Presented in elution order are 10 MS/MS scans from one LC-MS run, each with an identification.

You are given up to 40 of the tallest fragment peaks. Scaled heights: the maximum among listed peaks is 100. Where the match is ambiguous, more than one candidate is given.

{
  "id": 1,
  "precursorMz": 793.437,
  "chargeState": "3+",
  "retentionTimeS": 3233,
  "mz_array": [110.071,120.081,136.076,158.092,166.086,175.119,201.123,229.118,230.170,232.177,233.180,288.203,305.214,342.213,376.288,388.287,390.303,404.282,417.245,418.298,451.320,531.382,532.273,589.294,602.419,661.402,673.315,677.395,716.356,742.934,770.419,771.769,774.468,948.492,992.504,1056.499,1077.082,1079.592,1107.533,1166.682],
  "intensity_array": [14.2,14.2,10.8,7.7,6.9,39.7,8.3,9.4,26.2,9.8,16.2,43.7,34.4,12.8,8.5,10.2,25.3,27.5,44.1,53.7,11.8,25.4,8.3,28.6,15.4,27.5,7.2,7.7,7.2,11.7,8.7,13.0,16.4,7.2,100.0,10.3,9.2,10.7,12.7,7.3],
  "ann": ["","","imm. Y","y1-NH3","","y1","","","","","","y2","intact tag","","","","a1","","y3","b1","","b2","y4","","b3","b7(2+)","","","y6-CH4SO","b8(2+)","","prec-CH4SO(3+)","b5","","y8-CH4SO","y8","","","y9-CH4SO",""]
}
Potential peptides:
- [+304.2071]-ILAGDK[+304.2071]N[+0.9840]YITM[+15.9949]DELR as its M+1 isotope - highly likely, 90%
Calculated mass: 2376.2856 Da; Backbone bonds with an ion: 10 of 14

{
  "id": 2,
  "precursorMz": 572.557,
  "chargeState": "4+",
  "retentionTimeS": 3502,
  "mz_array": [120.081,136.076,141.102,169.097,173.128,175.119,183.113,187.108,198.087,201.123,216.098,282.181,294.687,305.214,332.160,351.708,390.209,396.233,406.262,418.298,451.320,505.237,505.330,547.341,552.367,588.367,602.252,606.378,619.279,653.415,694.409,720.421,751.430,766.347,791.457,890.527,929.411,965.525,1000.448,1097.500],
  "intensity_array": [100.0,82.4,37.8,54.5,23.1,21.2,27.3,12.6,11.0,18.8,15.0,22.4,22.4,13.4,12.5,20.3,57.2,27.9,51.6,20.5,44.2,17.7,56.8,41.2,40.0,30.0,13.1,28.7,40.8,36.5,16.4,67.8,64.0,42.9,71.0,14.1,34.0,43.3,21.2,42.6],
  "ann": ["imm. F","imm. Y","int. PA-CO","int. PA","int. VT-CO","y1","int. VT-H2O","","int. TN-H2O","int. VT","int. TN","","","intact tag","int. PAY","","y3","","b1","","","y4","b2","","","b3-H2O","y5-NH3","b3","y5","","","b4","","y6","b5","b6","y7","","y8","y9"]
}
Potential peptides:
- [+304.2071]-TVTNAVVTVPAYFNDSQR as its M+1 isotope - almost certain, 99%
Calculated mass: 2285.1977 Da; Backbone bonds with an ion: 14 of 17

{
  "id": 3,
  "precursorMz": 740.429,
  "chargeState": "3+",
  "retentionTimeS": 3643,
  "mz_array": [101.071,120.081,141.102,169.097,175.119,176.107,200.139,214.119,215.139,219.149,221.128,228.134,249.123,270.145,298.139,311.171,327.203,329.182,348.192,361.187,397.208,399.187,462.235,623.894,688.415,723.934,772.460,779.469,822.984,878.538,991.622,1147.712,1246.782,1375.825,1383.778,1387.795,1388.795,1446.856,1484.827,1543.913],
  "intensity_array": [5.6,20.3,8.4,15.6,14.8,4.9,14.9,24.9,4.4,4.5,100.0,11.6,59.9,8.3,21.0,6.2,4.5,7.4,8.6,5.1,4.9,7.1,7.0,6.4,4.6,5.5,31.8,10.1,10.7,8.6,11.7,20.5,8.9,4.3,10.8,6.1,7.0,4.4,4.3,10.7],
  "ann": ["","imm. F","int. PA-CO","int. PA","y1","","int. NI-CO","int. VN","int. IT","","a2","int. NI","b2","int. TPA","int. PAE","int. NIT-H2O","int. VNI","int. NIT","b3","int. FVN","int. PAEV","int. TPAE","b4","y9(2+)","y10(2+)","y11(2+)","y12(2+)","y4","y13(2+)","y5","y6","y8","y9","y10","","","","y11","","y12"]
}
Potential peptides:
- TFVNITPAEVGVLVGK[+304.2071]DR - almost certain, 99%
Calculated mass: 2218.2646 Da; Backbone bonds with an ion: 13 of 17

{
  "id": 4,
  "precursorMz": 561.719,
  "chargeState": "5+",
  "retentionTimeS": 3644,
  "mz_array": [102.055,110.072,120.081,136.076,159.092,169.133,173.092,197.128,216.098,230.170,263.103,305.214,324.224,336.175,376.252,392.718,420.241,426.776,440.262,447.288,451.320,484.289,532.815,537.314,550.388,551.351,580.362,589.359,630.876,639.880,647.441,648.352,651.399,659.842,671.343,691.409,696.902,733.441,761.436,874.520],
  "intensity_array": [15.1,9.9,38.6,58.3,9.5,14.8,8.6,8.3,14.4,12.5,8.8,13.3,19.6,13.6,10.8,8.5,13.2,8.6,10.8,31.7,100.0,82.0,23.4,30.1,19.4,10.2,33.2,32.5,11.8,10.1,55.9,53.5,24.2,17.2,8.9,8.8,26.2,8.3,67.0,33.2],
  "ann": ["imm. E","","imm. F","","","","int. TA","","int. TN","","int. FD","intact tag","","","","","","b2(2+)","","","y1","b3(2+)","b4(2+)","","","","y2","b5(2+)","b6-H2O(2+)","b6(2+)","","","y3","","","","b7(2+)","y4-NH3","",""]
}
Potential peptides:
- [+304.2071]-K[+304.2071]DDPLTNLNTAFDVAEK[+304.2071] as its M+1 isotope - almost certain, 98%
Calculated mass: 2802.5585 Da; Backbone bonds with an ion: 9 of 16

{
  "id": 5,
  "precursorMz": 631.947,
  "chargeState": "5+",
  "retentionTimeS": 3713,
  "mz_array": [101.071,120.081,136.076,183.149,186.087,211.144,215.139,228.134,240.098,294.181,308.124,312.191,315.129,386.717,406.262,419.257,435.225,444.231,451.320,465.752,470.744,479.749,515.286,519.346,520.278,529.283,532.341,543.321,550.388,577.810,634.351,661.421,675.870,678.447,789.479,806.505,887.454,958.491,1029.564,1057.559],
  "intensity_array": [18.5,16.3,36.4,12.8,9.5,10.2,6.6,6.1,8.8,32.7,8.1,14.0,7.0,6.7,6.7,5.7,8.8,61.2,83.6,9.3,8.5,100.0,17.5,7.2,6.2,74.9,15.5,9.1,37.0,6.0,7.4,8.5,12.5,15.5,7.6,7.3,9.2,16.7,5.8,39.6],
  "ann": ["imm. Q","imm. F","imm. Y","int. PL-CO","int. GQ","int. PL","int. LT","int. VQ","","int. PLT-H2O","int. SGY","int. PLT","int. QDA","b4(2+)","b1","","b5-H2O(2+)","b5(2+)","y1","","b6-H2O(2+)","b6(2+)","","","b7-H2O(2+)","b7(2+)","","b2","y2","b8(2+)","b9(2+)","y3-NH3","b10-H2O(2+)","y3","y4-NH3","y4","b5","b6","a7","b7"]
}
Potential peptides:
- [+304.2071]-THTQDAVPLTLGQEFSGYVQQVK[+304.2071] as its M+1 isotope - almost certain, 99%
Calculated mass: 3153.6956 Da; Backbone bonds with an ion: 12 of 22

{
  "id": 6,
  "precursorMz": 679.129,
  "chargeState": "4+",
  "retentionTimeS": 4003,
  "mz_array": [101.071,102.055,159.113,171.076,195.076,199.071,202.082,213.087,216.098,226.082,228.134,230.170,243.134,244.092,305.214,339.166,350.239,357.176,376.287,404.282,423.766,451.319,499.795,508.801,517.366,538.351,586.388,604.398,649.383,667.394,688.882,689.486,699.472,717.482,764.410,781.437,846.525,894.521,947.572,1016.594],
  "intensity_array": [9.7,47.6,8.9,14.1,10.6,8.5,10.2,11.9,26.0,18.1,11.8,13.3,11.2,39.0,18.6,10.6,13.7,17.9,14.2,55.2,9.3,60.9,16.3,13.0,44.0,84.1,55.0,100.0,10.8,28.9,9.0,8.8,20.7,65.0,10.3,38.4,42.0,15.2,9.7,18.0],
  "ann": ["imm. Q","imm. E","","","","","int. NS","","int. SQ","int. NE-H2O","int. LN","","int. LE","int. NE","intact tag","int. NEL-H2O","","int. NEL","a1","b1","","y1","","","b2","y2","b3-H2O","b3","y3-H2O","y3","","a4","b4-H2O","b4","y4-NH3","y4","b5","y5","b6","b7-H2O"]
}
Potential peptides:
- [+304.2071]-VLSLETSVNELNSQLNESK[+304.2071] as its M+1 isotope - almost certain, 99%
Calculated mass: 2711.4838 Da; Backbone bonds with an ion: 11 of 18

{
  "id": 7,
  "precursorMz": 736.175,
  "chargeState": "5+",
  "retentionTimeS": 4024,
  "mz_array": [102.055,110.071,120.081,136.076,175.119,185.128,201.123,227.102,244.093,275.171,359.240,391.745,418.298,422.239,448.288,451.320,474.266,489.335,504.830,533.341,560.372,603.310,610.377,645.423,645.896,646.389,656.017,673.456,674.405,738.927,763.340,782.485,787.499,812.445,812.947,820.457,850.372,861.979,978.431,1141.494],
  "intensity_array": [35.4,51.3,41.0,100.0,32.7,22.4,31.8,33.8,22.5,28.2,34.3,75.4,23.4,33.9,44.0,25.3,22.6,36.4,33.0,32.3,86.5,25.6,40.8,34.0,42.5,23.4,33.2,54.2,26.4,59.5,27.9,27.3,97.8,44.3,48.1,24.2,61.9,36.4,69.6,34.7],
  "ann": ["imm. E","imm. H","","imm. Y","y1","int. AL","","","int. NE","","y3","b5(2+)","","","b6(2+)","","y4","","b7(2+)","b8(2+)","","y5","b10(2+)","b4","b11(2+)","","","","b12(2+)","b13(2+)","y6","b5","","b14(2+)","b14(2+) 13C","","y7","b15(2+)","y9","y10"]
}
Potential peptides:
- [+304.2071]-VLGAHILGPGAGEM[+15.9949]VNEAALALEYGASC[+57.0215]EDIAR as its M+2 isotope - highly likely, 95%
Calculated mass: 3673.8405 Da; Backbone bonds with an ion: 19 of 32

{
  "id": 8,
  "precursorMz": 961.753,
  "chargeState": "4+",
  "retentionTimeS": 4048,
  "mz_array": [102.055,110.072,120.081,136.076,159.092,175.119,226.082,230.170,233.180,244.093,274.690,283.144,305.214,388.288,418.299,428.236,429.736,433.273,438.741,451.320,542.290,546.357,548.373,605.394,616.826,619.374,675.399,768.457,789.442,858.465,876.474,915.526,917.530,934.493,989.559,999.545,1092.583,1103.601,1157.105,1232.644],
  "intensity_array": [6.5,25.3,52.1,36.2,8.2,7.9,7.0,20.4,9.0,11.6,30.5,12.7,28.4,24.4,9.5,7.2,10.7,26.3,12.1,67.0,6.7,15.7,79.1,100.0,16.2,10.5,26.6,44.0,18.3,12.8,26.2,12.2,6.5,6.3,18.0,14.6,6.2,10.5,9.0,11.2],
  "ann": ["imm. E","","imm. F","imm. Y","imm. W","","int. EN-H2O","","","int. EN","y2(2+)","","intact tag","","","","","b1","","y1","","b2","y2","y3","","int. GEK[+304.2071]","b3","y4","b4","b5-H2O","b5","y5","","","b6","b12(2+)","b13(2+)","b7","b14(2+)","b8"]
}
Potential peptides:
- [+304.2071]-QLENSLNEFGEK[+304.2071]WELNSGDGAFYGPK[+304.2071] as its M+2 isotope - almost certain, 98%
Calculated mass: 3840.9781 Da; Backbone bonds with an ion: 16 of 25

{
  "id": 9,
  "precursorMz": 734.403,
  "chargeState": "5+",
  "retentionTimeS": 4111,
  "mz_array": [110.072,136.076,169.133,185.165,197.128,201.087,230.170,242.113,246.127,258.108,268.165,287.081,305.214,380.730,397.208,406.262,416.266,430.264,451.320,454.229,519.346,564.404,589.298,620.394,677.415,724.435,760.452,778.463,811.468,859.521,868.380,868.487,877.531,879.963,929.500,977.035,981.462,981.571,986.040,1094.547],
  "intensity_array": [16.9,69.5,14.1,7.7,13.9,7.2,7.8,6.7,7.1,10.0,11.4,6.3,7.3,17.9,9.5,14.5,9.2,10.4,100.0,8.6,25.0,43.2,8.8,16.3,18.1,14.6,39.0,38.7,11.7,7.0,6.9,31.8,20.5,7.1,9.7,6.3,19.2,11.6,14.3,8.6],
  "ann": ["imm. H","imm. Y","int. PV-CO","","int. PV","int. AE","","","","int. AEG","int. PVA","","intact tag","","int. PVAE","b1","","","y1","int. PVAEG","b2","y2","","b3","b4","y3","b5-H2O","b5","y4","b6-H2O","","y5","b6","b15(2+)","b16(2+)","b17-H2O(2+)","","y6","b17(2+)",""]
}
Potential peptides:
- [+304.2071]-TLTGTVIDSGDGVTHVIPVAEGYVIGSC[+57.0215]IK[+304.2071] as its M+1 isotope - almost certain, 99%
Calculated mass: 3665.9835 Da; Backbone bonds with an ion: 15 of 29

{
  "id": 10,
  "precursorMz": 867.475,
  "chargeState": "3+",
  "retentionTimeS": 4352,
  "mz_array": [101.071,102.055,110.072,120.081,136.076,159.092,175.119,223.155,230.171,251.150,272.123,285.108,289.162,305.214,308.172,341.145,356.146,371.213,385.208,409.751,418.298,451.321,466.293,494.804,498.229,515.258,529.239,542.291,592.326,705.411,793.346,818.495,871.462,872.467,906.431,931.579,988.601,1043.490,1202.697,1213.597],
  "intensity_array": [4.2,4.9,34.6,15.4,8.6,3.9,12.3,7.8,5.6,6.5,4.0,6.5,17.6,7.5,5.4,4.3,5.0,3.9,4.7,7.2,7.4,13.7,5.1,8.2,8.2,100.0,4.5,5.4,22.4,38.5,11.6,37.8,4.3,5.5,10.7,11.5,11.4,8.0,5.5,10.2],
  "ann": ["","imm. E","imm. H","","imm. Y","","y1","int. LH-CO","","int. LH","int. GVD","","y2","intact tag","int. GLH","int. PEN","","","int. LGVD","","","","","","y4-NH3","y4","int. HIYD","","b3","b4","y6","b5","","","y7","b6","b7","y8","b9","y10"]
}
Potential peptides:
- [+304.2071]-GTELLLGVDALGLHIYDPENR as its M+1 isotope - almost certain, 99%
Calculated mass: 2598.3978 Da; Backbone bonds with an ion: 13 of 20

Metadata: Origin (species): Homo sapiens. Conditions of this sample: strain: PC3; fraction: 12. Digestion was done with trypsin. Fragmentation: HCD; instrument: Q Exactive.